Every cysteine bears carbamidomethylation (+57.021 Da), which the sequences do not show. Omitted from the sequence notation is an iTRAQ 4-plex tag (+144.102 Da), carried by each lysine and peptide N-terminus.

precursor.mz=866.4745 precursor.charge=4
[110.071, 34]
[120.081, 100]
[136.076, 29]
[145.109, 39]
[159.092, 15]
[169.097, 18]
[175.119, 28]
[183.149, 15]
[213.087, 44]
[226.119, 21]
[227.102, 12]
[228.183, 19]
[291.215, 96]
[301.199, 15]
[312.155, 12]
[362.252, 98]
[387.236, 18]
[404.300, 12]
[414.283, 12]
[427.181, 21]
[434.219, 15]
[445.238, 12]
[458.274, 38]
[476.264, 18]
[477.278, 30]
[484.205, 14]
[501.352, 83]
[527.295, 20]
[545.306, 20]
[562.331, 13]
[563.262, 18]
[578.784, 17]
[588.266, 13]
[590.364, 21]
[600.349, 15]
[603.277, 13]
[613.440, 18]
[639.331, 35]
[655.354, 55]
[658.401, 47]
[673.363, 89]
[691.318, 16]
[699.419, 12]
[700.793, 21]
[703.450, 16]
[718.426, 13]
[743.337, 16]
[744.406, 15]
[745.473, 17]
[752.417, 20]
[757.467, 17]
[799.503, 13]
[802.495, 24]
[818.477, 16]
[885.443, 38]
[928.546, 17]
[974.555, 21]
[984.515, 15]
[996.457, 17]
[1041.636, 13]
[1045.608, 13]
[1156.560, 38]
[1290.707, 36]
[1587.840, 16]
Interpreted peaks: 291.215 y1+ +K, 362.252 y2+ +A, 477.278 y3+ +N(+0.98), 590.364 y4+ +I, 703.450 y5+ +I, 818.477 y6+ +D, 1290.707 y10+, 974.555 y16++, 387.236 b2+ +EL, 458.274 b3+ +A, 545.306 b4+ +S, 673.363 b5+ +Q, 885.443 b7+ +PD, 984.515 b8+ +V, 1156.560 b10+ +DG, 527.295 b4-H2O+, 655.354 b5-H2O+, 213.087 internal-PD, 226.119 internal-QP, 227.102 internal-PE, 312.155 internal-PDV, 427.181 internal-PDVD, 484.205 internal-PDVDG, 588.266 internal-PEFVD, 120.081 immonium F, 145.109 whole tag
Best hit: ELASQPDVDGFLVGGASLKPEFVDIIN(+0.98)AK
Assignment confidence: high
Modifications: deamidation on N27; Chemical formula: C149[13C]9H252N35[15N]3O48; Theoretical neutral mass: 3461.8659 Da; Precursor mass error: +0.9 ppm; Share of listed intensity explained: 55%; Bond coverage: 15 of 28; From protein: Triosephosphate isomerase (Tpi1, P17751); Position in protein: 220-248; Taxon: Mus musculus; Order taken from the database: E1-L2, P6-D7, D9-G10, F11-V13, G14-K19, P20-V23

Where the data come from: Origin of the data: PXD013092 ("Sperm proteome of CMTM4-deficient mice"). The sample was prepared from Mus musculus. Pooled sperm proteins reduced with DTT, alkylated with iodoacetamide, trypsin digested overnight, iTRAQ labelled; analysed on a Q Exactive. Conditions of this sample: material: sperm; itraq mix: Cmtm4 knockout and wild type. The enzyme used for digestion was trypsin. Instrument: Q Exactive.